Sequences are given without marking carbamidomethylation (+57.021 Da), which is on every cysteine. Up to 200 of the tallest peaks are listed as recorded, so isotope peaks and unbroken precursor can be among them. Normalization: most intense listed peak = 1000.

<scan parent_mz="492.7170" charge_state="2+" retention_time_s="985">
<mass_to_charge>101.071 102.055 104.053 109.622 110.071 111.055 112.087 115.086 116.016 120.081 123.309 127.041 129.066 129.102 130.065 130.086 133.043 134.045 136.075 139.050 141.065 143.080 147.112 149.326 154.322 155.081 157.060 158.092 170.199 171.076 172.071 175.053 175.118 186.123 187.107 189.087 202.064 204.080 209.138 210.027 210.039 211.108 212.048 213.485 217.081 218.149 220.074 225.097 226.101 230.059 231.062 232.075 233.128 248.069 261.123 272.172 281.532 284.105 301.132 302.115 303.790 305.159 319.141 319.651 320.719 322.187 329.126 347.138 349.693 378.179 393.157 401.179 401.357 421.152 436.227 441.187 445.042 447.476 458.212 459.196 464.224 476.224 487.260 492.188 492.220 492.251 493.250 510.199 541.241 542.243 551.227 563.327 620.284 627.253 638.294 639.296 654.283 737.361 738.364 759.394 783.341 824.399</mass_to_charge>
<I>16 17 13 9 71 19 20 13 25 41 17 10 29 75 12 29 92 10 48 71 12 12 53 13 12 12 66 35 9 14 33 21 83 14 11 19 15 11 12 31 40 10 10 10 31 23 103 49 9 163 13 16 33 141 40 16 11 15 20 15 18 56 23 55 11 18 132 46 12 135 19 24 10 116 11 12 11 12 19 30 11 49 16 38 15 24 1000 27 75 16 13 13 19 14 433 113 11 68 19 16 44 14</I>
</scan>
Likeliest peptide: CSVPYCAK
P(correct): 0.99
Error: -1.0 ppm; Explained intensity: 46%; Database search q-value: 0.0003; Neutral mass: 983.419 Da; Termini: one end was not made by the enzyme; Stretches of unproven order: none
Labelled peaks:
- y_1, 147.11
- y_2, 218.15
- y_3, 378.18
- y_4, 541.24
- y_5, 638.29
- y_5²⁺, 319.65
- y_6, 737.36
- y_7, 824.40
- b_2, 248.07
- b_3, 347.14
- y_1-H2O, 129.10
- y_1-NH3, 130.09
- b_2-H2O, 230.06
- b_3-H2O, 329.13
- a_1, 133.04
- a_2, 220.07
- a_3, 319.14
- int(SV), 187.11
- int(CA-CO), 204.08
- int(CA), 232.08
- int(PY-CO), 233.13
- int(PY), 261.12
- int(PYC), 421.15
- int(PYCA), 492.19
- imm Y, 136.08
- a_1+i, 134.05
- b_2-H2O+i, 231.06
- y_4+i, 542.24
- y_5+i, 639.30
- y_6+i, 738.36

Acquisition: Sample: Actinia fragacea. Sample details: extract: SDT buffer protein extract, trypsin digest. Enzymatic digestion was performed using trypsin. The mass spectrometer used was Q Exactive HF, with HCD as the fragmentation method.